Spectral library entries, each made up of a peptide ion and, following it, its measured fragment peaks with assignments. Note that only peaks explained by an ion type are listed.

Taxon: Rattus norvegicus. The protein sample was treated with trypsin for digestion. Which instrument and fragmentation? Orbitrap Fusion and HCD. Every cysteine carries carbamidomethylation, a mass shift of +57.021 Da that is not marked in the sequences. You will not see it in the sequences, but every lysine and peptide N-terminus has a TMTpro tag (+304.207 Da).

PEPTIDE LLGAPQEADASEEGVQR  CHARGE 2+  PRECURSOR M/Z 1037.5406
158.092 : 27 = y_1-NH3
175.119 : 205 = y_1
198.123 : 16 = int PQ-CO
217.082 : 13 = int SE
226.119 : 92 = int PQ
228.134 : 13 = int VQ
258.108 : 15 = int QE
286.151 : 104 = y_2-NH3
303.177 : 45 = y_2
305.214 : 325 = cleaved tag
316.113 : 16 = int EAD
355.161 : 91 = int PQE
390.304 : 440 = a_1
402.246 : 31 = y_3
403.146 : 14 = int DASE
418.298 : 1000 = b_1
426.198 : 67 = int APQE
442.241 : 35 = y_4-NH3
459.267 : 437 = y_4
503.388 : 65 = a_2
531.383 : 421 = b_2
541.225 : 113 = int PQEAD
570.299 : 16 = y_5-H2O
571.283 : 19 = y_5-NH3
588.310 : 209 = y_5
588.404 : 587 = b_3
612.263 : 33 = int PQEADA
631.446 : 247 = a_4
659.441 : 662 = b_4
708.323 : 30 = y_13++
717.353 : 36 = y_6
804.385 : 91 = y_7
856.559 : 14 = a_6
857.412 : 18 = y_8-H2O
875.422 : 884 = y_8
884.552 : 41 = b_6
973.423 : 32 = y_9-NH3
990.449 : 72 = y_9
1013.595 : 51 = b_7
1028.536 : 27 = precursor-H2O++
1029.034 : 64 = precursor-NH3++
1061.486 : 161 = y_10
1084.633 : 35 = b_8
1172.520 : 15 = y_11-H2O
1190.528 : 72 = y_11
1199.658 : 88 = b_9
1270.698 : 24 = b_10
1301.557 : 12 = y_12-NH3
1318.589 : 26 = y_12
1398.621 : 25 = y_13-NH3
1415.640 : 529 = y_13
1486.677 : 73 = y_14
1525.686 : 14 = y_15-H2O
1526.674 : 17 = y_15-NH3
1543.698 : 254 = y_15
1656.783 : 168 = y_16
Certainty: 0.99

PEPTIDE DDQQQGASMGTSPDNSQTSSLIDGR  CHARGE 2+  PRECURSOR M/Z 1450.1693
158.092 : 93 = y_1-NH3
175.119 : 107 = y_1
213.087 : 18 = int PD
215.114 : 84 = y_2-NH3
232.140 : 1000 = y_2
257.125 : 16 = int QQ
305.214 : 41 = cleaved tag
327.130 : 20 = int PDN
330.140 : 30 = y_3-NH3
347.167 : 131 = y_3
414.161 : 38 = int SPDN
420.241 : 256 = b_1
431.190 : 18 = int NSQT
460.251 : 73 = y_4
535.268 : 562 = b_2
573.335 : 50 = y_5
635.331 : 49 = a_3
660.367 : 83 = y_6
663.326 : 205 = b_3
747.399 : 130 = y_7
763.389 : 81 = a_4
773.372 : 18 = b_4-H2O
791.385 : 170 = b_4
848.447 : 76 = y_8
891.449 : 42 = a_5
901.432 : 22 = b_5-H2O
919.444 : 136 = b_5
976.464 : 101 = b_6
976.510 : 26 = y_9
1019.508 : 47 = a_7
1030.470 : 20 = b_7-NH3
1047.501 : 124 = b_7
1063.537 : 68 = y_10
1116.521 : 34 = b_8-H2O
1134.534 : 70 = b_8
1160.563 : 17 = y_11-NH3
1177.580 : 198 = y_11
1231.540 : 20 = y_24-H2O++
1247.562 : 30 = b_9-H2O
1265.572 : 31 = b_9
1372.642 : 17 = y_13-NH3
1389.657 : 75 = y_13
1390.663 : 85 = y_13 isotope
1423.650 : 28 = b_11
1441.660 : 19 = precursor-NH3++
1476.687 : 24 = y_14
1980.881 : 27 = y_20
1981.896 : 37 = y_20 isotope
Certainty: 0.99

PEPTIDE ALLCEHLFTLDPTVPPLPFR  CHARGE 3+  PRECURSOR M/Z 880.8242
120.081 : 60 = immonium F
175.119 : 88 = y_1
183.149 : 32 = int PL-CO
199.108 : 38 = int PT
211.144 : 38 = int PL
223.155 : 34 = int HL-CO
239.114 : 61 = int EH-CO
251.150 : 30 = int HL
267.109 : 62 = int EH
290.081 : 33 = int CE
305.215 : 97 = cleaved tag
308.197 : 73 = int PPL
348.257 : 1000 = a_1
363.719 : 36 = y_6++
376.252 : 122 = b_1
402.214 : 55 = y_3-NH3
419.240 : 60 = y_3
427.139 : 38 = int CEH
489.336 : 188 = b_2
514.779 : 886 = b_6++
571.321 : 274 = b_7++
602.419 : 222 = b_3
629.377 : 40 = y_5
644.856 : 80 = b_8++
686.374 : 203 = b_9-H2O++
709.403 : 168 = y_6-NH3
726.429 : 428 = y_6
734.454 : 40 = a_4
762.450 : 202 = b_4
800.433 : 31 = b_11-H2O++
809.436 : 100 = b_11++
825.498 : 46 = y_7
863.493 : 310 = a_5
891.492 : 529 = b_5
926.546 : 40 = y_8
1005.588 : 64 = y_9-H2O
1023.597 : 993 = y_9
1028.550 : 28 = b_6
1138.625 : 106 = y_10
1251.703 : 49 = y_11
1352.755 : 54 = y_12
1353.758 : 77 = y_12 isotope
1499.826 : 79 = y_13
Certainty: 0.99

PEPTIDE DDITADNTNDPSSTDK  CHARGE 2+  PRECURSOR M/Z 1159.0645
305.215 : 409 = cleaved tag
420.242 : 208 = b_1
451.320 : 914 = y_1
535.268 : 687 = b_2
566.346 : 105 = y_2
648.352 : 296 = b_3
736.420 : 73 = y_4-H2O
749.399 : 174 = b_4
754.428 : 190 = y_4
820.435 : 147 = b_5
935.463 : 283 = b_6
938.510 : 1000 = y_6
1049.508 : 152 = b_7
1167.575 : 85 = y_8
1362.584 : 113 = b_10-NH3
1379.623 : 314 = b_10
Certainty: 0.99